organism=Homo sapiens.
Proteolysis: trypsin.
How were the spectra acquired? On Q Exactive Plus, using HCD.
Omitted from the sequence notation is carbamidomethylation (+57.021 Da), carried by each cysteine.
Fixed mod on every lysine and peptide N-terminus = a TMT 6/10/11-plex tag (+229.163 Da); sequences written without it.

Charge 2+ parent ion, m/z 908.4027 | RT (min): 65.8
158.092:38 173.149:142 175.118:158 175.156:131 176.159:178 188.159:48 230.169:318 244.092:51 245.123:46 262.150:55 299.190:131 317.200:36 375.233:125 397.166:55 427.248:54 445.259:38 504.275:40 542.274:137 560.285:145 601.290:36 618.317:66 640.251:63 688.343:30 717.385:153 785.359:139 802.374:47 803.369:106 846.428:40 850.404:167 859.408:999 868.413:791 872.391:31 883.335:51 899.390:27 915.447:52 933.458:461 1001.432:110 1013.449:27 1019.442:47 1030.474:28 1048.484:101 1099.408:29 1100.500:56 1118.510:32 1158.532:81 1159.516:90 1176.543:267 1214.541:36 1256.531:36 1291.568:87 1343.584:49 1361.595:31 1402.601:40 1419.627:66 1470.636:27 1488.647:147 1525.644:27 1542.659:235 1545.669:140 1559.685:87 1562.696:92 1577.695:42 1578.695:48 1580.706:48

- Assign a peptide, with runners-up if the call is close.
  S[Phospho]QDQDSEVNELSR
Match confidence: 0.99

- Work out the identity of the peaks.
  y1-17 = 158.092, y1 = 175.118, intact tag = 230.169, int. QD = 244.092, y2-17 = 245.123, y2 = 262.150, y3 = 375.233, b1 = 397.166, b2-98 = 427.248, y4 = 504.275, b3-98 = 542.274, y5-17 = 601.290, y5 = 618.317, b3 = 640.251, y6 = 717.385, b5-98 = 785.359, y7 = 846.428, precursor-98^2+ = 859.408, b6-98 = 872.391, b5 = 883.335, precursor-18^2+ = 899.390, y8-18 = 915.447, y8 = 933.458, b7-98 = 1001.432, y9-18 = 1030.474, y9 = 1048.484, b7 = 1099.408, b8-98 = 1100.500, y10-18 = 1158.532, y10-17 = 1159.516, y10 = 1176.543, b9-98 = 1214.541, y11 = 1291.568, b10-98 = 1343.584, y12-17 = 1402.601, y12 = 1419.627

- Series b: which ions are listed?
  b1, b3, b5 and b7.

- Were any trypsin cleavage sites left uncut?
  No missed sites.